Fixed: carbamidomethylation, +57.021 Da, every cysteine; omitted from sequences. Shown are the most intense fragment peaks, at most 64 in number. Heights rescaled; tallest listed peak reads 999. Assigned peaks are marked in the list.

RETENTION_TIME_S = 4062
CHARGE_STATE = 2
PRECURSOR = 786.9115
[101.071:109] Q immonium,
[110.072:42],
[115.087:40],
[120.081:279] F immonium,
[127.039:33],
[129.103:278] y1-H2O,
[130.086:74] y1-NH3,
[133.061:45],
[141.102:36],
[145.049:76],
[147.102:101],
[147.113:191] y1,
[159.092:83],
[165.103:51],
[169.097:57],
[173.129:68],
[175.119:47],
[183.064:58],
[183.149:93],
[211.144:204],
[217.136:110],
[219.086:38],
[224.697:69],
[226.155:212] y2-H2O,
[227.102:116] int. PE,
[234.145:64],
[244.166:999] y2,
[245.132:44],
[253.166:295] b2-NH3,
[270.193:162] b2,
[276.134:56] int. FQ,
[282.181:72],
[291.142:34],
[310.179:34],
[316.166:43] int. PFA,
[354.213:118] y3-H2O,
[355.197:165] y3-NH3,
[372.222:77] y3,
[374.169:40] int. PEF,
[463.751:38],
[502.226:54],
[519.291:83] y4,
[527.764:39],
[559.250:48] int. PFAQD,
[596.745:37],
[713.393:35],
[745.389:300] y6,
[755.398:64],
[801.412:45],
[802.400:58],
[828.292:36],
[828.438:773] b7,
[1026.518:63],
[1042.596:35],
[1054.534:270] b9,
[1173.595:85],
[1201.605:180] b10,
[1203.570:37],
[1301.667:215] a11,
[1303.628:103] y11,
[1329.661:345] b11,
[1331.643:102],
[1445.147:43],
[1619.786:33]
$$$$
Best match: IRPFAQDPEFQPK (prob. 0.99)
Modifications: none
Molecular formula: C73H109N19O20
Calculated mass: 1571.8096 Da
Share of listed intensity explained: 71%
Cleavages seen: 6 of 12
Stretches of unproven order: I1-R2, P3-D7, P8-E9

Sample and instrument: The sample is from Chlamydomonas reinhardtii. Recorded for this sample: strain: 21gr (CC-1690, mt+); genotype: wild type; material: cilia. The proteins had been digested by trypsin. The measurements used Q Exactive HF as the mass spectrometer and HCD for fragmentation.